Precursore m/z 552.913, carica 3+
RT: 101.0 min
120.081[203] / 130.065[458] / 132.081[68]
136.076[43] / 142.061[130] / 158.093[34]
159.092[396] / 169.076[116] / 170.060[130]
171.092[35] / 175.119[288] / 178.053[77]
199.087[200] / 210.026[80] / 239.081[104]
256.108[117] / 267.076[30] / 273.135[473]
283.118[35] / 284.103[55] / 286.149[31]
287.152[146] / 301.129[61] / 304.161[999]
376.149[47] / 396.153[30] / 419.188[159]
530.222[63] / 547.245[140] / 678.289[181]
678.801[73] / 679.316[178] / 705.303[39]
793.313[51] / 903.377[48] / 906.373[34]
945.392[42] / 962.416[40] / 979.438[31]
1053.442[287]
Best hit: NWFRPYDMQDER 99%
Mods: none | Formula: C73H101N21O22S | Cleavages seen: 8 of 11 | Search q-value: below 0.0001 | Protein: Uncharacterized protein (LtaPh_2117000, A0A640KFB9) | Position in protein: 64-75 | Species: Leishmania tarentolae | Precursor neutral mass: 1655.717 Da | Order taken from the database: N1-W2, F3-R4, P5-Y6
Assigned peaks: y2 304.16, a2 273.14, immonium W 159.09, y1 175.12, y8 1053.44, immonium F 120.08, y5 678.29, y3 419.19, y4 547.25, y10 2+ 678.80, y4-NH3 530.22, b2 301.13, b2-NH3 284.10, y6 793.31, int PYD 376.15, immonium Y 136.08, b7-NH3 962.42, b2-H2O 283.12, y1-NH3 158.09, b7 979.44, y2-H2O 286.15

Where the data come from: Species listed for the study: Leishmania tarentolae and Trypanosoma cruzi cruzi. Proteolytic enzyme: trypsin. MS2 spectra: HCD, acquired on Q Exactive.